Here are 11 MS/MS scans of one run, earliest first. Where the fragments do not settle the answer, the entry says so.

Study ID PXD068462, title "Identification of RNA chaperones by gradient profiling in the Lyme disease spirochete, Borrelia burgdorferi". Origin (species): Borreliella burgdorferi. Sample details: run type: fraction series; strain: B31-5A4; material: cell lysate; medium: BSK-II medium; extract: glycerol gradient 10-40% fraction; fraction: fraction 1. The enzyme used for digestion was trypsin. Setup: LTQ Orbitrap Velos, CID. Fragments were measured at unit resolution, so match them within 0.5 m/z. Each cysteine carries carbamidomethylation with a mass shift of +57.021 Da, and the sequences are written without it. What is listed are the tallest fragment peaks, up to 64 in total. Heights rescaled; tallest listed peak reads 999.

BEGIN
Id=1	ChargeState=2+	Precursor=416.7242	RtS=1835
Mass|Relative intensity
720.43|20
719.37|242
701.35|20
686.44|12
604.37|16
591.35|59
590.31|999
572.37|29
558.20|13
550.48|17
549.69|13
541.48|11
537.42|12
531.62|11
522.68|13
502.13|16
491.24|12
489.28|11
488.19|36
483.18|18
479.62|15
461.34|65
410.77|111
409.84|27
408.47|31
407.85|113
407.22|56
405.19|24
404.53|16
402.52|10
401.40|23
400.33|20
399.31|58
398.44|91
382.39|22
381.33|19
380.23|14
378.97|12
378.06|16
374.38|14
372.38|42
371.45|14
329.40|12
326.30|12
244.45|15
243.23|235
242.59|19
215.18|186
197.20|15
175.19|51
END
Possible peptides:
* IEESVQK, probability 95%
Cleavages seen: 3 of 6
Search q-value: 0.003
Assignments: 215.18 = a2, 243.23 = b2, 372.38 = b3, 407.85 = p-H2O^2, 461.34 = y4, 572.37 = y5-H2O, 590.31 = y5, 591.35 = y5 iso1, 719.37 = y6, 720.43 = y6 iso1

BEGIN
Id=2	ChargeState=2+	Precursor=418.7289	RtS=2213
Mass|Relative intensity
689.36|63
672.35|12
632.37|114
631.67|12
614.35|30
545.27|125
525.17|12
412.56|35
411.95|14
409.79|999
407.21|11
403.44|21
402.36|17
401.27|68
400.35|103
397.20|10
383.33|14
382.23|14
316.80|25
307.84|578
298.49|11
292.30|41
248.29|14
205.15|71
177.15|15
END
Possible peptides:
* FGSPTVTK, probability 80%
Assignments: 205.15 = b2, 292.30 = b3, 307.84 = y6-H2O^2, 316.80 = y6^2, 409.79 = p-H2O^2, 545.27 = y5, 614.35 = y6-H2O, 632.37 = y6, 689.36 = y7

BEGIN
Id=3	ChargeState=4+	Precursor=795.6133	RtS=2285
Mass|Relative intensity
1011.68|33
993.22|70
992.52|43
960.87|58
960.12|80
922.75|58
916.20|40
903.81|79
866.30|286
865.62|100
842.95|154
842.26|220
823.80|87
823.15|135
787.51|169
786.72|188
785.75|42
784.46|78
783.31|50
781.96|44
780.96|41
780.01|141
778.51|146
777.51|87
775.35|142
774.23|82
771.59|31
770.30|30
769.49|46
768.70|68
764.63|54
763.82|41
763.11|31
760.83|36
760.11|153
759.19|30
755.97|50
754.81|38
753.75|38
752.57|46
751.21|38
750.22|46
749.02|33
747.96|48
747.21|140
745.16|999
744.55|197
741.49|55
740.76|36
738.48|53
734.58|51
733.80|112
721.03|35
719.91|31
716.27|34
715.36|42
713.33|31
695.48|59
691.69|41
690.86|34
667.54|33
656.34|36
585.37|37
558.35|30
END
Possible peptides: no peptide assigned

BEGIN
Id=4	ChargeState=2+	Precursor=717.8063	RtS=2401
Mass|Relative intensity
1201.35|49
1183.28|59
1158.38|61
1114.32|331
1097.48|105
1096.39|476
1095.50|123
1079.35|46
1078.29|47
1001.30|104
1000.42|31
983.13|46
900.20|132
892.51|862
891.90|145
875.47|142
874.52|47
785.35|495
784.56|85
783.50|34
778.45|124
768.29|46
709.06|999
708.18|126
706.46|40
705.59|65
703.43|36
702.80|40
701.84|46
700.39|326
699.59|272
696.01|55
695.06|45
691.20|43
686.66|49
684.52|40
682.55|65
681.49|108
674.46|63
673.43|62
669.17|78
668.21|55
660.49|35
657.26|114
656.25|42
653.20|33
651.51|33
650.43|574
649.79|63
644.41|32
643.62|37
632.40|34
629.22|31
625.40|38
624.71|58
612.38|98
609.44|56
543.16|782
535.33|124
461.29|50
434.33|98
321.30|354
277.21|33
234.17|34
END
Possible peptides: no confident match

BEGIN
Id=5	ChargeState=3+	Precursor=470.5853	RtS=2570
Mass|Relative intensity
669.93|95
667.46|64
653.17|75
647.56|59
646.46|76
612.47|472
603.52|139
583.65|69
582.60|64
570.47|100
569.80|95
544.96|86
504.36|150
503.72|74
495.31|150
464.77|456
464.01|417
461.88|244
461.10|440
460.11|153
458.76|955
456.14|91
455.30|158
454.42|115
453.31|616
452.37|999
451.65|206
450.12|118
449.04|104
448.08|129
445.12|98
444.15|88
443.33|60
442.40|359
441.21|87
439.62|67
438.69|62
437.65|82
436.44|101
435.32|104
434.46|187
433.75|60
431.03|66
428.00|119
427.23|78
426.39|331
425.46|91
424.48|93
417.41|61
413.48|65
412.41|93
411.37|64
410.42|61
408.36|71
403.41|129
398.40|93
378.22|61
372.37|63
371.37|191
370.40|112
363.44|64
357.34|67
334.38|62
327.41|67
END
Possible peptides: not identified

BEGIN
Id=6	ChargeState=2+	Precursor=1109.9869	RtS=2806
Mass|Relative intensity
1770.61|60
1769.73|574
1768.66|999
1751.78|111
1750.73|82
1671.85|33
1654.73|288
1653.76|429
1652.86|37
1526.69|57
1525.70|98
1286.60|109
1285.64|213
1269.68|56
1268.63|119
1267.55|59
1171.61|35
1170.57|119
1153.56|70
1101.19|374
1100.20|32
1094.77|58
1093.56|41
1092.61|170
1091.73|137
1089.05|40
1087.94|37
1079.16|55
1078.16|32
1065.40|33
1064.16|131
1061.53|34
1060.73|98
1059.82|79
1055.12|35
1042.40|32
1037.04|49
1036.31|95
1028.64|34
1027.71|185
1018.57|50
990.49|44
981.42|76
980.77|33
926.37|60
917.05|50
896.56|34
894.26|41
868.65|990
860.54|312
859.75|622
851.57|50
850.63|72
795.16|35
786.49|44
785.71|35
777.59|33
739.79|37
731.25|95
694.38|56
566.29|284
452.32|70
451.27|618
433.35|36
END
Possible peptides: no peptide assigned

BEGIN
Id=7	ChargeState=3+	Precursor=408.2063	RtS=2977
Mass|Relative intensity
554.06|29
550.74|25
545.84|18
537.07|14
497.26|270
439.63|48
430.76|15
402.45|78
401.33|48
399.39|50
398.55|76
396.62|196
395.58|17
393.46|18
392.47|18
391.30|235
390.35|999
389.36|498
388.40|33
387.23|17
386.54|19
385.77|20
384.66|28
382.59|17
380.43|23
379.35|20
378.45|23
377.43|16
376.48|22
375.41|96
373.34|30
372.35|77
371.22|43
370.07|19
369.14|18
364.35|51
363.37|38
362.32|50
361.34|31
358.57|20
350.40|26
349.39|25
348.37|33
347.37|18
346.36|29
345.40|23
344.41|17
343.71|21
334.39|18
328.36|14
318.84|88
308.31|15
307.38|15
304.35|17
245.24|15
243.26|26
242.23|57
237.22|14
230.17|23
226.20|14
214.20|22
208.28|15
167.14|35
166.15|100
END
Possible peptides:
* DNDEIFSKVR, probability 75%
Assignments: 230.17 = b2, 318.84 = y5^2, 375.41 = y6^2, 497.26 = y8^2

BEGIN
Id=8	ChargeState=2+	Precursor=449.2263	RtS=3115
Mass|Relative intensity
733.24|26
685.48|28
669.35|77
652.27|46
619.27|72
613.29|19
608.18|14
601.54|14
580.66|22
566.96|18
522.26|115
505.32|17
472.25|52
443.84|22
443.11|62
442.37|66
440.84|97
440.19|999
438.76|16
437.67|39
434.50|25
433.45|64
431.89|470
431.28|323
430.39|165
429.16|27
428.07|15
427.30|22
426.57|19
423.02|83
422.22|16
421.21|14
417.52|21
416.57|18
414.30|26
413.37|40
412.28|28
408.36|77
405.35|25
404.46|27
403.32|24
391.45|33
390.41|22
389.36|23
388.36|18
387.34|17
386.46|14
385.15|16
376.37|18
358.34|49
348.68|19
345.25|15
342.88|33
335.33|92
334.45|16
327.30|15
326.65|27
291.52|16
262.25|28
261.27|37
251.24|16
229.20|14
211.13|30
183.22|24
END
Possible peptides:
* EVFNFNK, probability 85%
Cleavages seen: 4 of 6
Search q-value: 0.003
Assignments: 211.13 = b2-H2O, 261.27 = y2, 335.33 = y5^2, 358.34 = b3-H2O, 408.36 = y3, 440.19 = p-H2O^2, 472.25 = b4-H2O, 522.26 = y4, 619.27 = b5-H2O, 669.35 = y5

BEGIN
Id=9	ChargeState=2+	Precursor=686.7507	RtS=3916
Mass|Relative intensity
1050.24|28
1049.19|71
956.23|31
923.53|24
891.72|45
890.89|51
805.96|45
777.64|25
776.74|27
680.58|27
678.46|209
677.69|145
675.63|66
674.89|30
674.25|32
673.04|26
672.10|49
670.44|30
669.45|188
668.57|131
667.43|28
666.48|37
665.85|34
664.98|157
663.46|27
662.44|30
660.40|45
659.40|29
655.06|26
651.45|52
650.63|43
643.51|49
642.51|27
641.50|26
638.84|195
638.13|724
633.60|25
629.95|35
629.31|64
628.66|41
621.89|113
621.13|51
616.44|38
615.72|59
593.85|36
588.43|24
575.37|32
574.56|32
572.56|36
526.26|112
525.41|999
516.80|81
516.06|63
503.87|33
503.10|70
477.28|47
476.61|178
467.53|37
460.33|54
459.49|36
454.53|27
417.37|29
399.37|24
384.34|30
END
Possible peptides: none found

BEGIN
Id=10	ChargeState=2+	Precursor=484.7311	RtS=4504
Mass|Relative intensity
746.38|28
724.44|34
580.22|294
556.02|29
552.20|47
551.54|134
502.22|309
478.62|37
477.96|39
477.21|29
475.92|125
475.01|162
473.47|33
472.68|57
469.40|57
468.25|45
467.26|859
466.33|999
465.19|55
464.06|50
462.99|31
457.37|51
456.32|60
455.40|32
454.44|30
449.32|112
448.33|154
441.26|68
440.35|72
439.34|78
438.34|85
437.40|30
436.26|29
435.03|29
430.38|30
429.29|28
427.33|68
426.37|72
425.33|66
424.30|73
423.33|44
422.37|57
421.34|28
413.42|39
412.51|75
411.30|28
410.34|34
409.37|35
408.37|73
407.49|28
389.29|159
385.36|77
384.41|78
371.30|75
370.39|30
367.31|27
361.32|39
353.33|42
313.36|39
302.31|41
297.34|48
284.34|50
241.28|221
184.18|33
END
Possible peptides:
* TMGVLPFGM[Oxidation], probability 90%
Cleavages seen: 3 of 8
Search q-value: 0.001
Assignments: 389.29 = b4, 502.22 = b5, 580.22 = y5, 746.38 = b7

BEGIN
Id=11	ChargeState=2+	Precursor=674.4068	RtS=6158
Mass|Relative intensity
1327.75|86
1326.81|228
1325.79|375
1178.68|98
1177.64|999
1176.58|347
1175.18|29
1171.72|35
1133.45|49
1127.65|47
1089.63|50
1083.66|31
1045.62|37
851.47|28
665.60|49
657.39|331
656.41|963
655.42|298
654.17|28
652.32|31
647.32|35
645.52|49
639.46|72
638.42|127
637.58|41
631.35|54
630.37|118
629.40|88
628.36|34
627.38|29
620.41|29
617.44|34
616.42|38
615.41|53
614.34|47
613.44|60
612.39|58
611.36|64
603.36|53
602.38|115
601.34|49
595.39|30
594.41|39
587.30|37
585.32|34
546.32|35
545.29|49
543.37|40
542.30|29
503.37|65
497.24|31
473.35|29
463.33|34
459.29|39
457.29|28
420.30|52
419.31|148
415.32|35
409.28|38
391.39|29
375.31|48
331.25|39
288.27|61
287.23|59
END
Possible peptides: none found